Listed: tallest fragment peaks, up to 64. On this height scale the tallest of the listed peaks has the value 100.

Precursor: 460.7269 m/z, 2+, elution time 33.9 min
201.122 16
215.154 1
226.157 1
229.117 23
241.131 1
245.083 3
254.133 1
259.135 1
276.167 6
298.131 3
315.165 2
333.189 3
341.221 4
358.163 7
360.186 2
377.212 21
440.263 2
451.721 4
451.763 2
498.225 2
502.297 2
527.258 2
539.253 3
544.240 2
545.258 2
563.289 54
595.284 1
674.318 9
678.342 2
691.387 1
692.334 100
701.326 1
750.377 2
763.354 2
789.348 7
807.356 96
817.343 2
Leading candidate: LDEWTTR
How sure: 99%
Modifications: none
Chemical formula: C40H61N11O14
Error: -0.8 ppm
Explained intensity: 88%
Bonds covered: 5 of 6
Residues the ladder does not order: T6-R7
Annotation: a2 at 201.122 | b2 at 229.117 | y2 at 276.167 | b3 at 358.163 | y3-17 at 360.186 | y3 at 377.212 | p-18(2+) at 451.721 | b4 at 544.240 | y4 at 563.289 | y5-18 at 674.318 | y5 at 692.334 | y6-18 at 789.348 | y6 at 807.356

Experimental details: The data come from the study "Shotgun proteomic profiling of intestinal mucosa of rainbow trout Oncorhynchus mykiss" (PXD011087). Source species: Oncorhynchus mykiss. Conditions of this sample: material: posterior intestinal mucosa; treatment: Yersinia ruckeri biotype 2 (A7959-11) bath exposure; time: 3 days post exposure; extract: FASP tryptic digest. Digested with trypsin. The spectra were recorded on TripleTOF 5600.